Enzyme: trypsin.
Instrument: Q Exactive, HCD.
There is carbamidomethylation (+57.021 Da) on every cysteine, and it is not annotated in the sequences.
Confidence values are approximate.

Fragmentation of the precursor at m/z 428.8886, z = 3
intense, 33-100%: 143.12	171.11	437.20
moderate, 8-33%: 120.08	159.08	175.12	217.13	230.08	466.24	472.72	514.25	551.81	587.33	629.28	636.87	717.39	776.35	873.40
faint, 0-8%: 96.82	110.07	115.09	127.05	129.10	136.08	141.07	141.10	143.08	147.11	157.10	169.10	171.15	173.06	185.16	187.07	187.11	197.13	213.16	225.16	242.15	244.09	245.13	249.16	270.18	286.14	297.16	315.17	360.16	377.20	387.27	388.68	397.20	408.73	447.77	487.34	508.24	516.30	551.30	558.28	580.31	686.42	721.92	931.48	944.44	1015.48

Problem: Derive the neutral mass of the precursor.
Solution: It comes to 1283.644 Da, via (m/z − 1.00728) × 3.

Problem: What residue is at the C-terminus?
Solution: Arginine, R.

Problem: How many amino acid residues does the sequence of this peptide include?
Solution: It has 12 residues.

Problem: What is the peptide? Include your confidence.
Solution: AVVAAPFDHMAR
Match probability: 99%
Lower-ranked matches: -

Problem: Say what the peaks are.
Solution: {"y1": 175.12, "y3": 377.20, "y4": 514.25, "y5": 629.28, "y6": 776.35, "y6++": 388.68, "y7": 873.40, "y7++": 437.20, "y8": 944.44, "y8++": 472.72, "y9": 1015.48, "y9++": 508.24, "b2": 171.11, "b3": 270.18, "a2": 143.12, "internal AA-CO": 115.09, "internal AP-CO": 141.10, "internal AA": 143.08, "internal AP": 169.10, "internal PF-CO": 217.13, "internal VAA": 242.15, "internal PF": 245.13, "internal PFD": 360.16, "imm H": 110.07, "imm F": 120.08}

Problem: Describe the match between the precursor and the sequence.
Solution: The calculated m/z comes out at 428.8888, for an error of -0.4 ppm.